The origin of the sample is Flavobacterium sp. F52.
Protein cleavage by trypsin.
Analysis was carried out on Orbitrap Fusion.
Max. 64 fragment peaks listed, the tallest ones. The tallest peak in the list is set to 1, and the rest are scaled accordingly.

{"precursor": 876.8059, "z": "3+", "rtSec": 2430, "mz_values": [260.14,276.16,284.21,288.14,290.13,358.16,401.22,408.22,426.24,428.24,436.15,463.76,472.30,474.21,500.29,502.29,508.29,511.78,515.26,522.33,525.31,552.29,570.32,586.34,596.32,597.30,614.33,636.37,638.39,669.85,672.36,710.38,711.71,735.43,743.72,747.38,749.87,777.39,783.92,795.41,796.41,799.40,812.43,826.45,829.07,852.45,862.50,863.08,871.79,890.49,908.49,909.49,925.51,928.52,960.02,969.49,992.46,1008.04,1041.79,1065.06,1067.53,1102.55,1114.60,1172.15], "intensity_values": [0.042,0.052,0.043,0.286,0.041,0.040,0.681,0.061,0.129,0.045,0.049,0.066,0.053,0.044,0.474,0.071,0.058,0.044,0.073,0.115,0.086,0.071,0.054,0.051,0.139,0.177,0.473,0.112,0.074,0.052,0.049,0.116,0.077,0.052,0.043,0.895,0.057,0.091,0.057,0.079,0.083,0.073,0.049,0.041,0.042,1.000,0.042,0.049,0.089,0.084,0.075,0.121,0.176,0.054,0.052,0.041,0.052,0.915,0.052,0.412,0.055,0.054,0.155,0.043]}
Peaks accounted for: y2 +EK at 276.16 | y7 at 799.40 | y9 +AV at 969.49 | y14^2 at 747.38 | y16^2 +PI at 852.45 | y19^2 +PTI at 1008.04 | y20^2 +N at 1065.06 | y21^2 +V at 1114.60 | b2 +TW at 288.14 | b3 +L at 401.22 | b4 +V at 500.29 | b5 +N at 614.33 | b7 +PT at 812.43 | b8 +I at 925.51 | b5-H2O at 596.32 | b5-NH3 at 597.30 | b7-NH3 at 795.41 | b8-NH3 at 908.49 | a2 at 260.14 | a5 at 586.34 | internal PTIPI at 522.33
Call: TWLVNPTIPIPPQTTAVHGITDEK
Reliability: probable, 90%
Close rivals: n/a
Modifications: none
Calculated monoisotopic mass: 2627.3959 Da
Intensity explained: 70%
Bond coverage: 10 of 23
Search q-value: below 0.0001
Precursor neutral mass: 2627.396 Da
Order taken from the database: T1-W2, P6-T7, P9-I10, P11-T15, A16-V17, H18-D22, E23-K24